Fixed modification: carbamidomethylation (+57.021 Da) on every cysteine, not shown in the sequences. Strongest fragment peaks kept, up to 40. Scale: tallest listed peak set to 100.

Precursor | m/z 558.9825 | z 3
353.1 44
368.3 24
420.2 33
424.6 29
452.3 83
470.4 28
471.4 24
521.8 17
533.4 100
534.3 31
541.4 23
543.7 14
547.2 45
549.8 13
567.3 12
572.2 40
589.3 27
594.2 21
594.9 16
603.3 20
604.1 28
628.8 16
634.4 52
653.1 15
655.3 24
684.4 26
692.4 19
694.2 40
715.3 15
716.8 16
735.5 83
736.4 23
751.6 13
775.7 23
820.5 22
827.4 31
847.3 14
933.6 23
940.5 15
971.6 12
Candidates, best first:
* EIQVPLFITTGETVK, 0.99
Precursor mass error: +1.0 ppm | Backbone bonds with an ion: 7 of 14 | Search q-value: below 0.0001 | Taxon: Cutibacterium granulosum | Measured neutral mass: 1673.926 Da | Order not fixed by the main ion series: E1-Q3, L6-F7, G11-K15
Matched peaks:
m/z 533.4: y(5)+
m/z 735.5: y(7)+
m/z 452.3: b(4)-H2O+
m/z 634.4: y(6)+
m/z 572.2: b(10)++
m/z 534.3: y(5)+ isotope
m/z 827.4: b(7)+
m/z 470.4: b(4)+
m/z 368.3: y(7)++
m/z 736.4: y(7)+ isotope
m/z 603.3: y(11)++
m/z 940.5: b(8)+
m/z 653.1: y(12)++
m/z 567.3: b(5)+

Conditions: Source organism: Cutibacterium granulosum DSM 20700. Peptides were generated by digestion with trypsin. Fragmentation was carried out by CID, with Orbitrap Fusion Lumos as the instrument. Low-resolution MS/MS; allow 0.5 m/z on fragment masses.